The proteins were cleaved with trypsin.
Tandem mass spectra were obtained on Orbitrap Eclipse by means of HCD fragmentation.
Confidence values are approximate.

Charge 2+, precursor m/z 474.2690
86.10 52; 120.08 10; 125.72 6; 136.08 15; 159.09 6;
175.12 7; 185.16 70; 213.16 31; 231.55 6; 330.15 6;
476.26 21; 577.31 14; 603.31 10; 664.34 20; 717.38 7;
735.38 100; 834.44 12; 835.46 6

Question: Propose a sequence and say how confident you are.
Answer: LVASTPFGR
Confidence: almost certain, 99%

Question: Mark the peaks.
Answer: {"175.12": "y1", "476.26": "y4", "577.31": "y5", "664.34": "y6", "735.38": "y7", "834.44": "y8", "213.16": "b2", "717.38": "y7-H2O", "185.16": "a2", "86.10": "immonium L/I", "120.08": "immonium F"}

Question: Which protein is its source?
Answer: Asparagine--tRNA ligase, cytoplasmic 1 (SYNC1, Q9SW96), residues 405 to 413 (other genes whose proteins hold it: 2).

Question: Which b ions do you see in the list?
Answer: b2.

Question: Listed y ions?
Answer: y1, y4, y5, y6, y7 and y8.

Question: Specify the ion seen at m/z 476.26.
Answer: The annotation at m/z 476.26 is y4, which stands for the last 4 residues (PFGR), charge 1+.